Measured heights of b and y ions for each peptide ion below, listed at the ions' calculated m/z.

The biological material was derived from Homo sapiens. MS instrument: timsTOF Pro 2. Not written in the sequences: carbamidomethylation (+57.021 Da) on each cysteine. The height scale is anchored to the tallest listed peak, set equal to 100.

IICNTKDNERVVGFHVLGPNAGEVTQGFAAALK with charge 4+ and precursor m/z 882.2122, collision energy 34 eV
453.756 78 y9++
473.308 64 y5
503.290 76 y10++
677.398 66 y7
737.388 74 y15++
765.899 89 y16++
805.457 19 y8
845.419 40 b7
892.449 9 b15++
906.504 63 y9
998.525 80 b17++
1005.573 74 y10
1027.036 61 b18++
1134.615 31 y11
1168.102 56 b21++
1191.637 57 y12
1261.134 18 b23++
1262.674 45 y13
1310.669 100 b24++

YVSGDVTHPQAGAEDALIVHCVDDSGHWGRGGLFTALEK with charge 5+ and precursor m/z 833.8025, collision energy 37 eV
263.139 89 b2
350.171 31 b3
460.277 92 y4
522.219 87 b5
722.336 50 b7
865.934 70 y16++
935.520 87 y9
972.982 100 y18++
1052.997 74 y19++
1121.526 38 y20++
1653.802 26 y31++

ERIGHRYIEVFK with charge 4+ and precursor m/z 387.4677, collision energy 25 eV
294.181 17 y2
375.212 100 b6++
393.250 14 y3
456.257 10 b4
456.744 23 b7++
477.774 35 y7++
513.286 33 b8++
546.303 28 y8++
574.814 22 y9++
577.807 25 b9++
593.315 28 b5

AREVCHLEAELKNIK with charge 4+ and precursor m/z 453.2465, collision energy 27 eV
374.240 66 y3
377.177 100 b6++
456.257 69 b4
472.774 29 y8++
498.240 53 b8++
502.335 66 y4
615.419 42 y5
616.287 34 b5
744.461 31 y6
753.346 66 b6
815.499 54 y7
866.430 54 b7
995.473 29 b8

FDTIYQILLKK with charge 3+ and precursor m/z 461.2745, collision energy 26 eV
275.208 100 y2
388.292 8 y3
477.234 82 b4
501.376 98 y4
509.837 84 y8++
560.360 8 y9++
614.460 34 y5
617.874 91 y10++
640.298 52 b5
768.356 37 b6
905.582 43 y7

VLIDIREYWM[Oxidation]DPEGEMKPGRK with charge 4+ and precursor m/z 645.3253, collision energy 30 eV
213.160 65 b2
229.148 94 y4++
441.271 71 b4
451.747 63 y8++
457.288 52 y4
516.269 76 y9++
554.355 52 b5
564.795 61 y10++
585.383 53 y5
594.824 100 b9++
622.309 70 y11++
695.826 56 y12++
716.424 64 y6
839.499 42 b7
870.398 69 y14++
1002.562 49 b8
1031.530 44 y9
1127.025 42 y18++
1128.583 50 y10
1188.641 51 b9
1450.703 31 b11